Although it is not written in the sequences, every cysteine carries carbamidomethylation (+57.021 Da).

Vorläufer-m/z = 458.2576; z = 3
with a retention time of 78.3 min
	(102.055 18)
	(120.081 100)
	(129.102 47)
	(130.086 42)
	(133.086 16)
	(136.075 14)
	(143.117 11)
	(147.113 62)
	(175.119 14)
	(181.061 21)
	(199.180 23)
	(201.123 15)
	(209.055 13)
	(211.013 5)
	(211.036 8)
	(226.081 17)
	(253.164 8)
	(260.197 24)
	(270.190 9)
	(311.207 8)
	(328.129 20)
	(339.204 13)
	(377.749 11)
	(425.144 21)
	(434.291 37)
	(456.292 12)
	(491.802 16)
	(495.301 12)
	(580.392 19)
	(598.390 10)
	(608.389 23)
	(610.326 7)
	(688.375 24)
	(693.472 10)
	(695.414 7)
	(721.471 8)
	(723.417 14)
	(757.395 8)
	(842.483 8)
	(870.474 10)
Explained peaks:
147.113: y1 +K
260.197: y2 +I
598.390: y6
377.749: y7 2+ +R
434.291: y8 2+ +L
491.802: y9 2+ +D
129.102: y1-H2O
130.086: y1-NH3
226.081: b2-H2O
102.055: a1
270.190: internal-LR
339.204: internal-PAGI
120.081: imm(F)
Top candidate: ENFDLRPAGIIK
Certainty: 99%
Other candidates: none close
Formula: C62H101N17O18
Monoisotopic mass: 1371.7510 Da
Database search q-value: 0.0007
Order taken from the database: E1-F3, P7-I10

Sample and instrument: The digestion used trypsin. Instrument = Q Exactive HF.